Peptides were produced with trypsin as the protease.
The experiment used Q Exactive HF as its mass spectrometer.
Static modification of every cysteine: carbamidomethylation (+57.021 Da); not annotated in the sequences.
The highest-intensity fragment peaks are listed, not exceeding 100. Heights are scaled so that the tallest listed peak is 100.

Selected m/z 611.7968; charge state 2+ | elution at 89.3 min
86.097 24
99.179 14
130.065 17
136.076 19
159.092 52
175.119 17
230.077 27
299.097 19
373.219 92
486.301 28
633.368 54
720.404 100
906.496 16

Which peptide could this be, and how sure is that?
#1 DNSWSFIPTR 99%

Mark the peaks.
y1 (175.12), y3 (373.22), y4 (486.30), y5 (633.37), y6 (720.40), b2 (230.08), b3-H2O (299.10), immonium L/I (86.10), immonium W (159.09)